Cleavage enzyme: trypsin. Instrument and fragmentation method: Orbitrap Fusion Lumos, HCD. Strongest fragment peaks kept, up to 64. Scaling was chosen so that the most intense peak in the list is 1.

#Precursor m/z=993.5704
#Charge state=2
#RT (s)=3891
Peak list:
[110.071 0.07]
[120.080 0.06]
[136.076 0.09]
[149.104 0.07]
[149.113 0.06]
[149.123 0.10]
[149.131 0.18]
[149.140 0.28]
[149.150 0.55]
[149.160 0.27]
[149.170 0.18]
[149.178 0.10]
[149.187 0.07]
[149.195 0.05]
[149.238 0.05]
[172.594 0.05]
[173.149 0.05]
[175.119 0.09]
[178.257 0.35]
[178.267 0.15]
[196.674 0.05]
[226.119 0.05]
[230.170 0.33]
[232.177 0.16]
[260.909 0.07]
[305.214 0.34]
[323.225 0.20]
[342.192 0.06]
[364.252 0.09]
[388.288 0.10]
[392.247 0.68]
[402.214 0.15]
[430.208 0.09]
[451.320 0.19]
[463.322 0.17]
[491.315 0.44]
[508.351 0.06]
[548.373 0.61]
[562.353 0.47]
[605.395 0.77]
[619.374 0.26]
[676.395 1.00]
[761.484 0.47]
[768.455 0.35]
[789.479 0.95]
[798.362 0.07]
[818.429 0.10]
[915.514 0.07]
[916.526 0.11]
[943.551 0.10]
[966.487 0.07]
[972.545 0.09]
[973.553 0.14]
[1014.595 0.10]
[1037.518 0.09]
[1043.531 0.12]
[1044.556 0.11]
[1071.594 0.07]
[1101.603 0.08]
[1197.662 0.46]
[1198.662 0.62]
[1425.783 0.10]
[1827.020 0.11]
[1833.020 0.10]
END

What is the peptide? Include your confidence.
  [TMTpro]-SVAGGLPGAGFYGPK[TMTpro] (almost certain)

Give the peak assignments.
120.080 -> imm F | 136.076 -> imm Y | 226.119 -> int PGA | 305.214 -> tag ion | 364.252 -> a1 | 392.247 -> b1 | 430.208 -> int PGAGF | 451.320 -> y1 | 463.322 -> a2 | 491.315 -> b2 | 548.373 -> y2 | 562.353 -> b3 | 605.395 -> y3 | 619.374 -> b4 | 676.395 -> b5 | 761.484 -> a6 | 768.455 -> y4 | 789.479 -> b6 | 943.551 -> b8 | 972.545 -> y6 | 1014.595 -> b9 | 1197.662 -> y9 | 1198.662 -> y9 M+1

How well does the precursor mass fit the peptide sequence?
The expected m/z is 993.5688, making the error +1.6 ppm.

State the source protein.
Ryanodine receptor 2 (Ryr2, E9Q401), residues 1317 to 1331.

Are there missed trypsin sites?
No.

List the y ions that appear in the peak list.
y1, y2, y3, y4, y6 and y9.